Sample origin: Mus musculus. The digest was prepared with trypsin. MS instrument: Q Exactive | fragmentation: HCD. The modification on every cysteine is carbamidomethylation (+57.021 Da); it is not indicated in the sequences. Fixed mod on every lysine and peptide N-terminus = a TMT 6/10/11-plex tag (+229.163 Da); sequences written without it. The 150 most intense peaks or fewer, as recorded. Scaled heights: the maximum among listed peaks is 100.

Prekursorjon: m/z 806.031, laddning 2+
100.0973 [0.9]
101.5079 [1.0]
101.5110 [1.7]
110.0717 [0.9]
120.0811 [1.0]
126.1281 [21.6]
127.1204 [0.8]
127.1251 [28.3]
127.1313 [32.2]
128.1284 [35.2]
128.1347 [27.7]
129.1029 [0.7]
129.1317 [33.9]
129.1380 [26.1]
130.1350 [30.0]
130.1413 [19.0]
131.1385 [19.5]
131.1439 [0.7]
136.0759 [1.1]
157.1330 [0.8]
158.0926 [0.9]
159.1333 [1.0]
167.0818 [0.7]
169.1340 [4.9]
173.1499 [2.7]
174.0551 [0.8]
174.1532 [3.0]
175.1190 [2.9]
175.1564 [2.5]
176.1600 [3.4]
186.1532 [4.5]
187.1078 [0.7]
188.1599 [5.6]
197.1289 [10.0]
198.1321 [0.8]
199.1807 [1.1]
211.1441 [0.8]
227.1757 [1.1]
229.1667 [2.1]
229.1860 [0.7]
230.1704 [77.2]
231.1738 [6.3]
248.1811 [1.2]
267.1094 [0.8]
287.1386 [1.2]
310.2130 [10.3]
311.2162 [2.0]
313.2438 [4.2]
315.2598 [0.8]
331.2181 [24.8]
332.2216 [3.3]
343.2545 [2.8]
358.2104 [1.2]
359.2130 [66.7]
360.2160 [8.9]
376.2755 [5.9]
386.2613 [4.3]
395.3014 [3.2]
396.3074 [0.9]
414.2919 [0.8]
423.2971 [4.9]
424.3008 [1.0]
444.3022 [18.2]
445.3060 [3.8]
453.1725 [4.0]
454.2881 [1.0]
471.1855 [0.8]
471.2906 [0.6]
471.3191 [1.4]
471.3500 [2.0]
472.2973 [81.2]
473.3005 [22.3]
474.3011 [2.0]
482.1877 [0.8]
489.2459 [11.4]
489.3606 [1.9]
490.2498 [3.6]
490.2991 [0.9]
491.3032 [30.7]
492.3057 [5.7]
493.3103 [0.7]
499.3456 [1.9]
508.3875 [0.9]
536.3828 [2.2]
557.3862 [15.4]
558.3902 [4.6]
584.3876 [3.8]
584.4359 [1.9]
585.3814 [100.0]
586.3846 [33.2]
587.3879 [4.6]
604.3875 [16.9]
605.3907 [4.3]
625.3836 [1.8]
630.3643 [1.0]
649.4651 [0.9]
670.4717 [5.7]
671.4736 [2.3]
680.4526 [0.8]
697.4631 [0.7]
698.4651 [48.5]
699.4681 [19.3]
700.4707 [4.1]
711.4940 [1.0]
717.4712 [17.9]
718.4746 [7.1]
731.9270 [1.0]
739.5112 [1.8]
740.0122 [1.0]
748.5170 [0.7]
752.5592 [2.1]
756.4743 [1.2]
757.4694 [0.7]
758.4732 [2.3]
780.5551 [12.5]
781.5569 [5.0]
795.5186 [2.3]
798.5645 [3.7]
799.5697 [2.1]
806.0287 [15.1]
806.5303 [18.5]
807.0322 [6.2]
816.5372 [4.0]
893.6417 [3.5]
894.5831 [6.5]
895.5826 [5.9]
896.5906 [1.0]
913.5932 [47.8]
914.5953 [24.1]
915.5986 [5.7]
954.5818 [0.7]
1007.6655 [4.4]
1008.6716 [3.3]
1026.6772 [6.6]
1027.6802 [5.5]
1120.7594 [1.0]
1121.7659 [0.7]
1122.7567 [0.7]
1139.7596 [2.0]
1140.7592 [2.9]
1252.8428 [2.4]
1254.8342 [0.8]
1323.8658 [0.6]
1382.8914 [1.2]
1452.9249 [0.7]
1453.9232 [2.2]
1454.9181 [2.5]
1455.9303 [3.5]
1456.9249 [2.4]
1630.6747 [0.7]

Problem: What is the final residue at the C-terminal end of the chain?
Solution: The residue is aspartate (D).

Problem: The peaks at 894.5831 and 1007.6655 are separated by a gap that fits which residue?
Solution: The step is 113.0824; leucine or isoleucine (L/I) has residue mass 113.0841 and matches it.

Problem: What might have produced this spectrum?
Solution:
1. ELLLPVLIKD (99%)

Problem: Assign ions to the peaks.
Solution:
585.3814,b3
472.2973,b2
230.1704,intact tag
359.2130,b1
698.4651,b4
913.5932,y6
128.1284,reporter ion
129.1317,reporter ion
586.3846,b3 13C
127.1313,reporter ion
491.3032,y2
130.1350,reporter ion
127.1251,reporter ion
128.1347,reporter ion
129.1380,reporter ion
331.2181,a1
914.5953,y6 13C
473.3005,b2 13C
126.1281,reporter ion
131.1385,reporter ion
699.4681,b4 13C
130.1413,reporter ion
806.5303,precursor(2+) 13C
444.3022,a2
717.4712,y4
604.3875,y3
557.3862,a3
806.0287,precursor(2+)
780.5551,internal-PVLIK
310.2130,internal-LPV
197.1289,internal-PV
360.2160,b1 13C
718.4746,y4 13C
1026.6772,y7
894.5831,b6
231.1738,intact tag 13C
807.0322,precursor(2+) 13C2
895.5826,b6 13C
670.4717,a4
915.5986,y6 13C2
492.3057,y2 13C
1027.6802,y7 13C
781.5569,internal-PVLIK 13C
423.2971,internal-LLPV
169.1340,internal-PV-CO
587.3879,b3 13C2
558.3902,a3 13C
1007.6655,b7
605.3907,y3 13C
700.4707,b4 13C2
816.5372,y5
445.3060,a2 13C
332.2216,a1 13C
1008.6716,b7 13C
1252.8428,y9
795.5186,b5
671.4736,a4 13C
471.3500,internal-IK
474.3011,b2 13C2
311.2162,internal-LPV 13C
1139.7596,y8
584.4359,internal-LIK
739.5112,b9(2+)
227.1757,internal-LL
199.1807,internal-LL-CO
454.2881,b2-H2O
424.3008,internal-LLPV 13C
1120.7594,b8
740.0122,b9(2+) 13C
896.5906,b6 13C2
680.4526,b4-H2O
127.1204,reporter ion
198.1321,internal-PV 13C
211.1441,internal-LP
1121.7659,b8 13C
131.1439,reporter ion
493.3103,y2 13C2

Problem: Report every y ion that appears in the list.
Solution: y2, y3, y4, y5, y6, y7, y8 and y9.

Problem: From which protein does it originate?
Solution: Titin (Ttn, A2ASS6), residues 28249 to 28258.

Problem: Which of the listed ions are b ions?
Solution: b1, b2, b3, b4, b5, b6, b7, b8 and b9.